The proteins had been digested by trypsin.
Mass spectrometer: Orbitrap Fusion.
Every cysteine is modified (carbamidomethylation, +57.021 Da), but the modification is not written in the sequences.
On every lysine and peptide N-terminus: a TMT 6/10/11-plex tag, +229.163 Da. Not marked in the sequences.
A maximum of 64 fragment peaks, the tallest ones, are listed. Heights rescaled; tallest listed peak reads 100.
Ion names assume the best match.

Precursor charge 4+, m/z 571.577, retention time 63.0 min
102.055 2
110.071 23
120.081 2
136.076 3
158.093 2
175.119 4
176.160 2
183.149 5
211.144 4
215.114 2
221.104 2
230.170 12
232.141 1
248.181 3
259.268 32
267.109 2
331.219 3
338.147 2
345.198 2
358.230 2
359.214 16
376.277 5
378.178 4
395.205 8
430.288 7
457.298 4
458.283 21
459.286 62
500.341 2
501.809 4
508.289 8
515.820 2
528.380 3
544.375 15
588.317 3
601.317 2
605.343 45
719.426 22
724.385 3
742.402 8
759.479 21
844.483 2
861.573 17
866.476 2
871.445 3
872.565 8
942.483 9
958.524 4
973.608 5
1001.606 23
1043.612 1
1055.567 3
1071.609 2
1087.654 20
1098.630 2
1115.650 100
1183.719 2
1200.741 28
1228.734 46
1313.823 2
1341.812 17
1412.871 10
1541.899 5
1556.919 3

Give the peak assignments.
y1 175.119; y2 232.141; y3 395.205; y4 508.289; y5 605.343; y6 742.402; y7 871.445; y8 942.483; y9 1055.567; b3 759.479; b4 872.565; b5 1001.606; b6 1115.650; b7 1228.734; b8 1341.812; b10 1541.899; y1-NH3 158.093; y2-NH3 215.114; y3-NH3 378.178; y5-NH3 588.317; b6-NH3 1098.630; a5 973.608; a6 1087.654; a7 1200.741; a8 1313.823; PL-CO internal 183.149; PL internal 211.144; EH internal 267.109; AEH internal 338.147; E immonium 102.055; H immonium 110.071; Y immonium 136.076; whole tag 230.170

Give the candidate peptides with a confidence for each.
GKDLENIIAEHPLYGR
Estimated confidence: very high
Alternatives: none in contention

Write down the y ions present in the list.
y1, y2, y3, y4, y5, y6, y7, y8 and y9.

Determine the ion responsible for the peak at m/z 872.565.
Peak at m/z 872.565, assigned b4: the first 4 residues (GKDL), charge 1+.

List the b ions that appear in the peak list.
b3, b4, b5, b6, b7, b8 and b10.